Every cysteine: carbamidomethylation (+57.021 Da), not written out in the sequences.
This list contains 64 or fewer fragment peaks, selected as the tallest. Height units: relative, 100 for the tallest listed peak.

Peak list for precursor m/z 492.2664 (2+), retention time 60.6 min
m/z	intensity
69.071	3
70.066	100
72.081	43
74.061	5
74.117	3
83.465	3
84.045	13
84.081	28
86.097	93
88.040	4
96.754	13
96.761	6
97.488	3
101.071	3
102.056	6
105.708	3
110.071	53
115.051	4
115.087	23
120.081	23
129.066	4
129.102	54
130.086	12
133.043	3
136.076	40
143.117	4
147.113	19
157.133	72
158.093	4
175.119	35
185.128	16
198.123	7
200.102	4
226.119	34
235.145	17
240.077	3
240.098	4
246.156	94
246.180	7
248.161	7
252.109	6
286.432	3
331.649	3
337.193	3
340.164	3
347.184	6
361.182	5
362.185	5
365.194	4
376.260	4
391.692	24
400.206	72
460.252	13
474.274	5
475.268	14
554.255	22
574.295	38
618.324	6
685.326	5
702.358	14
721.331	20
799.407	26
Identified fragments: {"P immonium": 70.066, "V immonium": 72.081, "Q-NH3 immonium": 84.045, "L/I immonium": 86.097, "D immonium": 88.040, "Q immonium": 101.071, "a2": 157.133, "y1-NH3": 158.093, "y1": 175.119, "b2": 185.128, "PQ-CO internal": 198.123, "PQ internal": 226.119, "y2": 246.156, "PQN internal": 340.164, "y3": 361.182, "y7-NH3++": 391.692, "y7++": 400.206, "y4": 460.252, "PQNVD internal": 554.255, "y5": 574.295, "y6-NH3": 685.326, "y6": 702.358, "y7": 799.407}
Candidates, best first:
1. AIPQNVDAR, 99%
Modifications: none | Chemical formula: C41H70N14O14 | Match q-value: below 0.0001 | Measured neutral mass: 982.518 Da | Residues the ladder does not order: A1-I2

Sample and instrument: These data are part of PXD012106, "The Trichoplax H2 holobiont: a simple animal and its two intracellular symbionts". Biological source: Trichoplax sp. H2. Sample conditions: material: whole animals. The protein sample was treated with trypsin for digestion. Precursors were fragmented using HCD; instrument: Q Exactive.